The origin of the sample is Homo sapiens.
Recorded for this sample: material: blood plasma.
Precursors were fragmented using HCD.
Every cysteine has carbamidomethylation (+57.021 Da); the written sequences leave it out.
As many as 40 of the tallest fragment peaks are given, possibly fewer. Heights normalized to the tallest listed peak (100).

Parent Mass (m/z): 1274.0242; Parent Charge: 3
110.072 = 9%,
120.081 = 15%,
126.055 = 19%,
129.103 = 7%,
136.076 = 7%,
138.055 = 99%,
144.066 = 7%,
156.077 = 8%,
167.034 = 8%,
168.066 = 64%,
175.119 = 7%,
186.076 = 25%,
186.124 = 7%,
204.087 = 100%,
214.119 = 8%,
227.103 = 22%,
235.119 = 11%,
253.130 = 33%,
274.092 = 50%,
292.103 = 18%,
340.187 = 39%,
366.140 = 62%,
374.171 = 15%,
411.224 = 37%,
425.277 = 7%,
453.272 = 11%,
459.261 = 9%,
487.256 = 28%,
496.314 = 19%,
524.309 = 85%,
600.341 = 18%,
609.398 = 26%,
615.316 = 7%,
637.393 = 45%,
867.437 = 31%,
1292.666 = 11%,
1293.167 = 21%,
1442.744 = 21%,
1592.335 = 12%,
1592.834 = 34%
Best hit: LPEIAIPEFIIPTLNLNDFQVPDLHIPEFQLPH, probability 0.90
PTMs: none; Elemental formula: C182H275N41O49; Cleavages seen: 9 of 32; Protein match: Apolipoprotein B-100 (APOB, P04114); Position in protein: 2713-2745; Taxon: Homo sapiens; Neutral mass: 3819.051 Da; Order taken from the database: L1-E3, P7-I11, P12-V21, P22-I26, P27-L31
Matched peaks:
110.072: imm H
120.081: imm F
156.077: y1
235.119: y2-H2O
253.130: y2
340.187: b3
374.171: PEF internal
411.224: PEIA internal
425.277: a4
453.272: b4
487.256: IPEF internal
496.314: a5
524.309: b5
600.341: PEFII internal
609.398: a6
615.316: PEFQL internal
637.393: b6
867.437: y7
1292.666: y22++
1293.167: y22++ isotope
1442.744: y12
1592.335: y27++
1592.834: y27++ isotope